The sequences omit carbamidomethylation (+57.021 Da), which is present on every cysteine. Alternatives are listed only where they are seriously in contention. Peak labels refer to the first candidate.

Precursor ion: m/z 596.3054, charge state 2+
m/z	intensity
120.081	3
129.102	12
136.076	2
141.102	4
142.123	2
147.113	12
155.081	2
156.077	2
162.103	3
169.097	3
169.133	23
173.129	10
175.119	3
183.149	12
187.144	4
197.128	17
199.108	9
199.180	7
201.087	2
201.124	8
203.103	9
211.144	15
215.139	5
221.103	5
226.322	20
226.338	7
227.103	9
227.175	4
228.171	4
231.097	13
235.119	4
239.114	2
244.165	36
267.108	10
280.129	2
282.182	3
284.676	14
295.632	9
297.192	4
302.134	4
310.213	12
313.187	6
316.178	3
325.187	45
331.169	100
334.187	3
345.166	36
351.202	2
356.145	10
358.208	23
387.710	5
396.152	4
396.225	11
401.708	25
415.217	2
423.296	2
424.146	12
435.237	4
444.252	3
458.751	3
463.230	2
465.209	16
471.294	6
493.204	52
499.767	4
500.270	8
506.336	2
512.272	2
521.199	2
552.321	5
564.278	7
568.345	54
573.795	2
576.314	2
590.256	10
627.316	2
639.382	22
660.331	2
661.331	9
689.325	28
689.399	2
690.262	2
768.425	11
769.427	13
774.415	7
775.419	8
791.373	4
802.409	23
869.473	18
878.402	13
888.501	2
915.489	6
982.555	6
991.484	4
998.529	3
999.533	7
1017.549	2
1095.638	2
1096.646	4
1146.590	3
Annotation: 175.119 y1 +R, 660.331 y5, 791.373 y6 +M, 878.402 y7 +S, 991.484 y8 +I, 201.124 b2 +SL, 173.129 a2
Putative peptide: SLISMEEINR (prob. 0.90)
Modifications: none; Chemical formula: C49H86N14O18S; Precursor mass error: -0.2 ppm; Bonds covered: 5 of 9; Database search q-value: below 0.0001; Measured neutral mass: 1190.596 Da

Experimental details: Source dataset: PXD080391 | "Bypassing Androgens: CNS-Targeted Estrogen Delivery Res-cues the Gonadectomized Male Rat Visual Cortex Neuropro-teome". Species: Rattus norvegicus. Recorded for this sample: strain: Brown Norway; material: visual cortex; treatment: orchiectomy. Protease: trypsin. The data come from Orbitrap Exploris 480.